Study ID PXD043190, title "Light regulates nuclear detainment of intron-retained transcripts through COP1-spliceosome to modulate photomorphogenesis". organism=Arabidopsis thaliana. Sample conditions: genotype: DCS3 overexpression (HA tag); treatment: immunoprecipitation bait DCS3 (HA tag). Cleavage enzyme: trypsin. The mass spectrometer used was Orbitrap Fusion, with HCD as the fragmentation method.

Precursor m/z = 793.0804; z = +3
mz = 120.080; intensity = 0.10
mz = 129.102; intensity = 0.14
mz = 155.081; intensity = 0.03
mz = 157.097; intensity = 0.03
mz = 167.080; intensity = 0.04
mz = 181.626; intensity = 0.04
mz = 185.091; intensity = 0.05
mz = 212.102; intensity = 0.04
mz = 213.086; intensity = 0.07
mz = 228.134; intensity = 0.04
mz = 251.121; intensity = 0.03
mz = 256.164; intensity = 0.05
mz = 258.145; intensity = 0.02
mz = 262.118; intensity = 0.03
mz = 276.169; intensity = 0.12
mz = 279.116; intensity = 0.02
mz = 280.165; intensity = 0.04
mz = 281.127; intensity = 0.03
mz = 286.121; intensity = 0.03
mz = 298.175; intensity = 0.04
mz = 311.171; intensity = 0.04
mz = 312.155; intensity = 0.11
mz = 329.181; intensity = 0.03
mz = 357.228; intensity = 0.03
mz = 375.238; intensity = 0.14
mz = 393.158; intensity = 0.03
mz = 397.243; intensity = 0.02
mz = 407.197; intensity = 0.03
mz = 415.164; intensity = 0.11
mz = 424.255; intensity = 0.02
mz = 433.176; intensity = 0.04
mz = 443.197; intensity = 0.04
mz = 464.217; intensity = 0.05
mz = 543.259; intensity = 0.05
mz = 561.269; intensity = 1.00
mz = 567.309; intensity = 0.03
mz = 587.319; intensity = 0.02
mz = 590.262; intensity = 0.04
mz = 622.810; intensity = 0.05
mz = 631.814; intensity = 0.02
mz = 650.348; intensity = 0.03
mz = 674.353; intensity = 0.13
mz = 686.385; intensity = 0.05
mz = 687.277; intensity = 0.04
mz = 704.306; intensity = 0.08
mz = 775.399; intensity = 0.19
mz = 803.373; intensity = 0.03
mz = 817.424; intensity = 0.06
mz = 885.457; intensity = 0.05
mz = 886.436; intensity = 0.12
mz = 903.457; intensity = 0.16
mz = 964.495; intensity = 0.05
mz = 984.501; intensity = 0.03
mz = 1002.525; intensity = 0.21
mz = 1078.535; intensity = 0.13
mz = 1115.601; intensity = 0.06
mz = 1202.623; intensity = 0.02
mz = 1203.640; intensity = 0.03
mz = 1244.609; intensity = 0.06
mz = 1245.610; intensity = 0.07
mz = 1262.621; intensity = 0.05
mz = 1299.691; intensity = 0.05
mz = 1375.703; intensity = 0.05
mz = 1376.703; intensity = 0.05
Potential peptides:
1. FKVPDVMFNPSIVQTIPGMEK (almost certain)
Modifications: none
Elemental formula: C109H173N25O30S2
Calculated monoisotopic mass: 2376.2222 Da
Precursor error: -1.2 ppm
Intensity explained: 91%
Cleavages seen: 15 of 20
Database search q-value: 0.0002
Measured neutral mass: 2376.219 Da
Assignments: 561.269 y5, 1002.525 y9, 775.399 y7, 903.457 y8, 129.102 y1-H2O, 375.238 b3, 1078.535 b9, 674.353 y6, 276.169 b2, 886.436 y8-NH3, 312.155 VPD internal, 415.164 PGME internal, 120.080 F immonium, 704.306 PDVMFN internal, 213.086 PD internal, 1245.610 b11-H2O 13C, 1115.601 y10, 817.424 b7, 1244.609 b11-H2O, 964.495 b8, 1299.691 y12, 622.810 b11-H2O 2+, 1376.703 b12 13C, 1375.703 b12, 686.385 b6, 185.091 PS internal, 543.259 y5-H2O, 1262.621 b11, 464.217 y4, 228.134 b4-NH3 2+, 280.165 PSI-H2O internal, 443.197 PDVM internal, 212.102 NP internal, 590.262 PDVMF internal, 311.171 VQT-H2O internal, 298.175 PSI internal, 167.080 PS-H2O internal, 262.118 FN internal, 650.348 y12 2+, 329.181 VQT internal, 393.158 MFN internal, 286.121 PGM internal, 357.228 b3-H2O, 155.081 PG internal, 157.097 PS-CO internal, 407.197 y3, 251.121 MF-CO internal, 397.243 PSIV internal, 631.814 b11 2+, 279.116 MF internal, 587.319 b5, 258.145 y2-H2O